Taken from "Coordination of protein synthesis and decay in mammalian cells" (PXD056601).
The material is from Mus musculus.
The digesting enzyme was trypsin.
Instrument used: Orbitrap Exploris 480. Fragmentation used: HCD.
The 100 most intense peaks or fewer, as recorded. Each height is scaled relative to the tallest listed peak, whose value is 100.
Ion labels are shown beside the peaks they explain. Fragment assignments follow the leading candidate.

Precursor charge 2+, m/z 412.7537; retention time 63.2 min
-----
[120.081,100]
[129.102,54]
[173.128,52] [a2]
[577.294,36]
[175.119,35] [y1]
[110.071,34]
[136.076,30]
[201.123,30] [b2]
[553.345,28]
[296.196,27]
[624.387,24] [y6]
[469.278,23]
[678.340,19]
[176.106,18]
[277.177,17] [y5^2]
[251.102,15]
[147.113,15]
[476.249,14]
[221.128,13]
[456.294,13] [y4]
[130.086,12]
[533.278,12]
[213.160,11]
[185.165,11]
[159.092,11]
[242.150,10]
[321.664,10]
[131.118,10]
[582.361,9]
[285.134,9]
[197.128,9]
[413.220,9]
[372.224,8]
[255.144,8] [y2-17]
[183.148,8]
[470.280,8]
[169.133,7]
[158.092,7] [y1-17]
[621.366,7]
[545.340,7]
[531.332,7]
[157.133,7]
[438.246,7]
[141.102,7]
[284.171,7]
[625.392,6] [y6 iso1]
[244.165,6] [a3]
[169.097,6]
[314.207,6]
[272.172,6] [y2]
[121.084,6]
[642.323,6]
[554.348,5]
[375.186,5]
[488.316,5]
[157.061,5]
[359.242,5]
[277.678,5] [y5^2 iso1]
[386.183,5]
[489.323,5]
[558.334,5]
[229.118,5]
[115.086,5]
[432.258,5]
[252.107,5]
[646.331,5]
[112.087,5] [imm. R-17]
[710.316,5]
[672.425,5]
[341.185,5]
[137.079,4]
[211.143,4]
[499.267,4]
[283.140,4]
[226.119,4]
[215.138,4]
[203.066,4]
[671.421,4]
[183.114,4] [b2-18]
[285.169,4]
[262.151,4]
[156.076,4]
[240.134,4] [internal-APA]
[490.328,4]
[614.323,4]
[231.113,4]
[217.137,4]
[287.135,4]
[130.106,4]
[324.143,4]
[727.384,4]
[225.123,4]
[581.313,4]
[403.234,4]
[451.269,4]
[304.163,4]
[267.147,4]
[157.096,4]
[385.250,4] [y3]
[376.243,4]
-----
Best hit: TVAPALPR
P(correct): 0.99
Other candidates: none in contention
Modified residues: none; Theoretical neutral mass: 823.4916 Da; Mass error: +1.5 ppm; Bonds covered: 6 of 7; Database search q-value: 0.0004; Source protein: Endoplasmic reticulum junction formation protein lunapark (Lnpk, Q7TQ95); Location: 211-218; Observed mass: 823.493 Da